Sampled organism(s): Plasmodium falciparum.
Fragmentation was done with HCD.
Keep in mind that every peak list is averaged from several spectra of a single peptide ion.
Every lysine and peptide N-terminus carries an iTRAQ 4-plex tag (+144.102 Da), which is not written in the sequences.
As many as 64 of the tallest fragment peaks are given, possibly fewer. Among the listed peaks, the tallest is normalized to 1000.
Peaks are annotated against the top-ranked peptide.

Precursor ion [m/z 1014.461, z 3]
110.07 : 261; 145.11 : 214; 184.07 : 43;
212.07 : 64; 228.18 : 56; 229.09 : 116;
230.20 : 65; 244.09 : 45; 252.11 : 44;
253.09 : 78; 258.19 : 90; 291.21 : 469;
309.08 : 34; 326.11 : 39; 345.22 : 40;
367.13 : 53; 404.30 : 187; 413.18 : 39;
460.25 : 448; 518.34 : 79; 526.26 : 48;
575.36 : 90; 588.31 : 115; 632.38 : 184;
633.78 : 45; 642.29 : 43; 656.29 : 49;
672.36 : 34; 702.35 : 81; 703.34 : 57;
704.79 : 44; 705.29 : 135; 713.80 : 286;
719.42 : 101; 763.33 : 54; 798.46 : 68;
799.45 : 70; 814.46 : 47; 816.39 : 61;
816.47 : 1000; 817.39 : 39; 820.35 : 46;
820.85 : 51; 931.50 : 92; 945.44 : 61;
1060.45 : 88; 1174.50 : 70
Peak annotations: 816.47 y7; 291.21 y1; 460.25 b3; 713.80 b11^2+; 110.07 immonium H; 145.11 whole tag; 404.30 y2; 632.38 y5; 705.29 b11-NH3^2+; 229.09 internal NN; 588.31 b4; 719.42 y6; 931.50 y8; 258.19 b1; 575.36 y4; 1060.45 b8; 702.35 b5; 518.34 y3; 253.09 internal HD; 799.45 y7-NH3; 1174.50 b9; 798.46 y7-H2O; 230.20 a1; 945.44 b7; 816.39 b6; 703.34 b5 isotope; 763.33 b12^2+; 367.13 internal DNH; 820.85 b13^2+ isotope; 656.29 b10^2+; 526.26 internal PSGGNL; 820.35 b13^2+; 244.09 internal DQ; 252.11 internal NH; 704.79 b11-H2O^2+; 345.22 b2; 817.39 b6 isotope; 413.18 internal PSGGN
Leading candidate: LSDQNNEDNHDVNNNNEDPSGGNLK (high)
Mods: only the fixed ones
Chemical formula: C115[13C]6H189N39[15N]2O51
Monoisotopic mass: 3040.3598 Da
Bond coverage: 21 of 24
Order not shown by the fragments: N14-E17